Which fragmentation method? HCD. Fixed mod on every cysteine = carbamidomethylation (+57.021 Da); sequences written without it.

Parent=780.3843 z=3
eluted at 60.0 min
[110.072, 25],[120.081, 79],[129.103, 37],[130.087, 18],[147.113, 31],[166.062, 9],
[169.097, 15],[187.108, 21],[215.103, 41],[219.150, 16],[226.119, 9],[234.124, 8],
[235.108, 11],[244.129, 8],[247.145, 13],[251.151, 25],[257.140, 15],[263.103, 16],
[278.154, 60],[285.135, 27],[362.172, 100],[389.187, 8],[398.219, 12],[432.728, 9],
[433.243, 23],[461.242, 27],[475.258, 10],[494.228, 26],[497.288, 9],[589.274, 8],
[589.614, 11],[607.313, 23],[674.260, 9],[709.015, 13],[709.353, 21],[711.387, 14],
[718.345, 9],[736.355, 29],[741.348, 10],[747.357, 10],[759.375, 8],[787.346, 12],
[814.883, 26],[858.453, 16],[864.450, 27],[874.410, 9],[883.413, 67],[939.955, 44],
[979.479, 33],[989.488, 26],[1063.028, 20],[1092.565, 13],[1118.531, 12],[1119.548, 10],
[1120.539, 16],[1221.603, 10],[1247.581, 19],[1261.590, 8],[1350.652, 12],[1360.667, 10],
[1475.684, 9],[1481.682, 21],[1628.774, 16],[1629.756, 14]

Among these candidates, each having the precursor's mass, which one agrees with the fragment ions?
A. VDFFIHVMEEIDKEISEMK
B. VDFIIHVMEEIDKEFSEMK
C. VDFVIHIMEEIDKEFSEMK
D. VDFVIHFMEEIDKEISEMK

D, i.e. VDFVIHFMEEIDKEISEMK.

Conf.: 99%
Annotation: 110.072 is imm H, 120.081 is imm F, 129.103 is y(1)-H2O, 130.087 is y(1)-NH3, 147.113 is y(1), 187.108 is a(2), 215.103 is b(2), 219.150 is internal FV-CO, 235.108 is internal DF-CO, 244.129 is internal DK, 247.145 is internal FV, 251.151 is internal IH, 257.140 is internal HF-CO, 263.103 is internal DF, 278.154 is y(2), 285.135 is internal HF, 362.172 is b(3), 389.187 is y(3)-H2O, 398.219 is internal IHF, 432.728 is y(7)++, 433.243 is a(4), 461.242 is b(4), 475.258 is internal DFVI, 494.228 is y(4), 497.288 is internal FVIH, 607.313 is y(5), 709.015 is y(17)+++, 709.353 is y(17)+++ isotope, 711.387 is b(6), 718.345 is y(6)-H2O, 736.355 is y(6), 741.348 is y(12)++, 747.357 is y(18)+++, 814.883 is y(13)++, 858.453 is b(7), 864.450 is y(7), 874.410 is y(14)-H2O++, 883.413 is y(14)++, 939.955 is y(15)++, 979.479 is y(8), 989.488 is b(8), 1063.028 is y(17)++, 1092.565 is y(9), 1118.531 is b(9), 1120.539 is y(18)++, 1221.603 is y(10), 1247.581 is b(10), 1350.652 is y(11), 1360.667 is b(11), 1475.684 is b(12), 1481.682 is y(12), 1628.774 is y(13)